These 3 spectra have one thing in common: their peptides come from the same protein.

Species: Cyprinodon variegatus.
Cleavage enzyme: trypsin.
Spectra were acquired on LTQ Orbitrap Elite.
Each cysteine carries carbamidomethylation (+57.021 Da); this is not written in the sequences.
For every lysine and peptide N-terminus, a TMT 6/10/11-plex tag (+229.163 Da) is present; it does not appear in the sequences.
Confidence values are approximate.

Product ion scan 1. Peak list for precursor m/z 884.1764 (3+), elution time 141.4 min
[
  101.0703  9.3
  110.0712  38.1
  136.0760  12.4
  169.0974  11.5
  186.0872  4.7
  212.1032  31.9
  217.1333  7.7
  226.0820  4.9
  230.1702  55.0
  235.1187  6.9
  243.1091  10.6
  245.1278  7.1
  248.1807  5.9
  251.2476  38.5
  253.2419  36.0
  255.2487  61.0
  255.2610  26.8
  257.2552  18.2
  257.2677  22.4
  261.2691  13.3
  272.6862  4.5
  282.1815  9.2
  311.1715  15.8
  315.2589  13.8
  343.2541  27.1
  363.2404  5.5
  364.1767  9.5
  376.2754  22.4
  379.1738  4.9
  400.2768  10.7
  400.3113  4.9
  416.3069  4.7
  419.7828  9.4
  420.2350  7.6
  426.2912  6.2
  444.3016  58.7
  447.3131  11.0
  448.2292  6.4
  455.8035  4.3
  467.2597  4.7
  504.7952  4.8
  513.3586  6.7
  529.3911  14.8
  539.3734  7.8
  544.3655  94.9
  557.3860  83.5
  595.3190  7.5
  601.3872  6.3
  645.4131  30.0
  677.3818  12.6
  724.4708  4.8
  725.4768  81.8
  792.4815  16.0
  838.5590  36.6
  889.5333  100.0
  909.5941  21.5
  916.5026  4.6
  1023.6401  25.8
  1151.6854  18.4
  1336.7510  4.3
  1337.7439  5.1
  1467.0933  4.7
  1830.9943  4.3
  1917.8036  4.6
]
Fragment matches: 376.2754 [y(1)], 447.3131 [y(2)], 544.3655 [y(3)], 272.6862 [y(3)++], 645.4131 [y(4)], 792.4815 [y(5)], 889.5333 [y(6)], 1336.7510 [y(10)], 343.2541 [b(1)], 444.3016 [b(2)], 557.3860 [b(3)], 725.4768 [b(5)], 838.5590 [b(6)], 909.5941 [b(7)], 1023.6401 [b(8)], 504.7952 [y(7)-H2O++], 426.2912 [b(2)-H2O], 539.3734 [b(3)-H2O], 315.2589 [a(1)], 416.3069 [a(2)], 529.3911 [a(3)], 169.0974 [int(PA)], 186.0872 [int(AN)], 212.1032 [int(PN)], 217.1333 [int(PF-CO)], 235.1187 [int(HP)], 243.1091 [int(NQ)], 245.1278 [int(PF)], 282.1815 [int(IPA)], 311.1715 [int(PNV)], 448.2292 [int(PNVH)], 467.2597 [int(PALAN)], 595.3190 [int(PALANQ)], 101.0703 [imm Q], 110.0712 [imm H], 136.0760 [imm Y], 230.1702 [intact tag], 1337.7439 [y(10) isotope]
Best match: ITIPALANQYPNVHPFTPAK
Confidence: 99%

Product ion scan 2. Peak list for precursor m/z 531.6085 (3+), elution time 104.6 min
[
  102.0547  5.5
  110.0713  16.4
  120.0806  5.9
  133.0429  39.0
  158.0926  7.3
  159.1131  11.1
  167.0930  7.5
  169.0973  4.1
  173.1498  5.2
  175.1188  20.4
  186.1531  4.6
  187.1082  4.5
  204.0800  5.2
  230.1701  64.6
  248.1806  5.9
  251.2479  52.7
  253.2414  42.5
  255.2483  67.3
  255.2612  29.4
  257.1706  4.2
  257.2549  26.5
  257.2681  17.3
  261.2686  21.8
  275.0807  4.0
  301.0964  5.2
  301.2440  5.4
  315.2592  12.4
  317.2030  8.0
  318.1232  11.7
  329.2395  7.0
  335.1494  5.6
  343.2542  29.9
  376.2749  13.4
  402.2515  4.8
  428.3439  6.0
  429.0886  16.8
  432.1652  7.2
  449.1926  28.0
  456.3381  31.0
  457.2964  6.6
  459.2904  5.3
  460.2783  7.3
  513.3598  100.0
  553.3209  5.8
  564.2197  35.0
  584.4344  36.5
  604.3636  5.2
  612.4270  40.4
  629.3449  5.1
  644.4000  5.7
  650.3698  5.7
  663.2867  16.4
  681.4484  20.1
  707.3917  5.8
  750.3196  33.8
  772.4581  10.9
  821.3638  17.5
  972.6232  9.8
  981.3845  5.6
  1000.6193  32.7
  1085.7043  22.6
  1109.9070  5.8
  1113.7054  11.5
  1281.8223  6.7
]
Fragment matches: 175.1188 [y(1)], 335.1494 [y(2)], 449.1926 [y(3)], 564.2197 [y(4)], 663.2867 [y(5)], 750.3196 [y(6)], 821.3638 [y(7)], 981.3845 [y(8)], 343.2542 [b(1)], 456.3381 [b(2)], 513.3598 [b(3)], 612.4270 [b(4)], 772.4581 [b(5)], 158.0926 [y(1)-NH3], 318.1232 [y(2)-NH3], 432.1652 [y(3)-NH3], 315.2592 [a(1)], 428.3439 [a(2)], 584.4344 [a(4)], 133.0429 [imm C(cam)], 230.1701 [intact tag]
Best match: LLGVCASVDNCR
Confidence: 99%

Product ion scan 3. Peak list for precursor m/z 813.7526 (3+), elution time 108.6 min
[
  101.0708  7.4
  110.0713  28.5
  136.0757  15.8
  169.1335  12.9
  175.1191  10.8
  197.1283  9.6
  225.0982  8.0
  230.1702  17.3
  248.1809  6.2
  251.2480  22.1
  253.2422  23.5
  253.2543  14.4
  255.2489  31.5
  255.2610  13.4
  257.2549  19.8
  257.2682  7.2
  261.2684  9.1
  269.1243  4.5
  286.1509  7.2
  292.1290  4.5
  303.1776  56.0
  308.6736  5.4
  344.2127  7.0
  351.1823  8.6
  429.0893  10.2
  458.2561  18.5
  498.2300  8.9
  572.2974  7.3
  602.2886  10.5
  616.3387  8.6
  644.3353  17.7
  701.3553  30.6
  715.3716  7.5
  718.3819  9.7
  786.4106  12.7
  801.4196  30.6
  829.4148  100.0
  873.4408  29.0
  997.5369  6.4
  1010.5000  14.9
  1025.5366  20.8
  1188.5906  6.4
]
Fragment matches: 175.1191 [y(1)], 303.1776 [y(2)], 602.2886 [y(5)], 715.3716 [y(6)], 786.4106 [y(7)], 873.4408 [y(8)], 1010.5000 [y(9)], 344.2127 [b(1)], 458.2561 [b(2)], 644.3353 [b(3)], 701.3553 [b(4)], 829.4148 [b(5)], 1025.5366 [b(7)], 1188.5906 [b(8)], 286.1509 [y(2)-NH3], 498.2300 [y(4)-NH3], 616.3387 [a(3)], 801.4196 [a(5)], 997.5369 [a(7)], 169.1335 [int(PV-CO)], 197.1283 [int(PV)], 225.0982 [int(HS)], 292.1290 [int(YQ)], 101.0708 [imm Q], 110.0713 [imm H], 136.0757 [imm Y], 230.1702 [intact tag]
Best match: NNWGQPVYQLHSAISPDQR
Confidence: 99%

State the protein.
APOBEC1 complementation factor (A0A3Q2CSH6).

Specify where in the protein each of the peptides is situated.
LLGVCASVDNCR (127-138), NNWGQPVYQLHSAISPDQR (467-485), ITIPALANQYPNVHPFTPAK (492-511).

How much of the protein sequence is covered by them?
The sequence coverage is 51 of 602 residues, equal to 8%.